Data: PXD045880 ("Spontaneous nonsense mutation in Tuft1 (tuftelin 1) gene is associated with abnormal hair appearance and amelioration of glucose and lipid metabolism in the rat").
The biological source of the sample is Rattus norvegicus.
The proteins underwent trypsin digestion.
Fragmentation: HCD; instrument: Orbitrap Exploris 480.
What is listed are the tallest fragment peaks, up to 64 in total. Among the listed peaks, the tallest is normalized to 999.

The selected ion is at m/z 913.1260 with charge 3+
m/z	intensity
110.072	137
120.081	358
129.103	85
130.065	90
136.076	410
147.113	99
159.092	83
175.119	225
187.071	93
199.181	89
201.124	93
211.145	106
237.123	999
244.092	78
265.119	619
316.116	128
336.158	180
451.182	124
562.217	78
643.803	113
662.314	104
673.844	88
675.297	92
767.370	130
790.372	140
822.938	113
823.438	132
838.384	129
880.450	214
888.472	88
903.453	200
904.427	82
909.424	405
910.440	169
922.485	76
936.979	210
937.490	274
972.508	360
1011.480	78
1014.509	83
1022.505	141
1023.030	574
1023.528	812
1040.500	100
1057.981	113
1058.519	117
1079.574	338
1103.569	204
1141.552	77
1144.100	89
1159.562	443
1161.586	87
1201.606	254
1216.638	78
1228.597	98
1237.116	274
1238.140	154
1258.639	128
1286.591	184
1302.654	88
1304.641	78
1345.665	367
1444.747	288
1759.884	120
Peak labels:
ion	m/z
y1+ +R	175.119
y6+	838.384
y7+ +A	909.424
y8+ +I	1022.505
y9+ +H	1159.562
y10+ +V	1258.639
y11+ +S	1345.665
y12+ +V	1444.747
y14++ +SI	822.938
y15+ +D	1759.884
y15++	880.450
y16++ +I	936.979
y17++ +A	972.508
y18++ +T	1023.030
y19++ +L	1079.574
y20++ +E	1144.100
y21++ +D	1201.606
y22++ +A	1237.116
b2+ +TY	265.119
b3+ +A	336.158
b4+ +D	451.182
y9-H2O+	1141.552
y18-NH3++	1014.509
y22-NH3++	1228.597
b5-H2O+	562.217
b6-H2O+	675.297
a2+	237.123
internal AD	187.071
internal SI	201.124
internal ADE	316.116
immonium H	110.072
immonium Y	136.076
immonium W	159.092
y14++ isotope	823.438
y18++ isotope	1023.528
Sequence: TYADELTAIDSIVSVHIAANWYER [99%]
Elemental formula: C123H185N31O40
Theoretical neutral mass: 2736.3395 Da
Precursor error: +6.1 ppm
Intensity explained: 71%
Cleavages seen: 17 of 23
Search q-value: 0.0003
Observed mass: 2736.356 Da
Order not shown by the fragments: T1-Y2, S11-I12, A19-E23